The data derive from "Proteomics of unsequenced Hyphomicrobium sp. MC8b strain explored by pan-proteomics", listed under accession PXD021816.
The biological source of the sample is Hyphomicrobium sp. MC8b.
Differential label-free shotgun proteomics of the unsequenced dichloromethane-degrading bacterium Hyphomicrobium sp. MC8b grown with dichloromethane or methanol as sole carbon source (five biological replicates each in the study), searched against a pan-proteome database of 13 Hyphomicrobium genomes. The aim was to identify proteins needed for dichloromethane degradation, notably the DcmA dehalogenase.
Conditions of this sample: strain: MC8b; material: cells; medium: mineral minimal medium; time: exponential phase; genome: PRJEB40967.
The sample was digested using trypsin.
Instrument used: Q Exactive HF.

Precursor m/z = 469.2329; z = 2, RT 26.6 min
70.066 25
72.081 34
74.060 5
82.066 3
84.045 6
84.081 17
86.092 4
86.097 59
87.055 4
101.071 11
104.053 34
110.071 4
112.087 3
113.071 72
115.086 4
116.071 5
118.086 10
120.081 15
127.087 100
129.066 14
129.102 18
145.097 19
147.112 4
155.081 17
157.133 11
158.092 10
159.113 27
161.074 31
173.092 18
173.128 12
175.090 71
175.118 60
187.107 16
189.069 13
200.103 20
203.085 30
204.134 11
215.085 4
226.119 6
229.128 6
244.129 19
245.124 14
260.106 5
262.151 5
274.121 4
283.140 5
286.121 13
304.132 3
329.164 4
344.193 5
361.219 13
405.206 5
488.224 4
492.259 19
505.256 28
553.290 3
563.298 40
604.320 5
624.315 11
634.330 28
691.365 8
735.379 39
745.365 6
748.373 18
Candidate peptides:
1) AMTAAMVSR - 99%
Modified residues: none | Calculated mass: 936.4521 Da | Matched intensity: 40% | Stretches of unproven order: A1-M2
Annotation:
175.12 → y_1
262.15 → y_2
361.22 → y_3
492.26 → y_4
563.30 → y_5
634.33 → y_6
735.38 → y_7
203.09 → b_2
304.13 → b_3
158.09 → y_1-NH3
245.12 → y_2-NH3
344.19 → y_3-NH3
286.12 → b_3-H2O
175.09 → a_2
226.12 → int TAA-H2O
244.13 → int TAA
274.12 → int AAM
72.08 → imm(V)
74.06 → imm(T)
104.05 → imm(M)
112.09 → imm(R-NH3)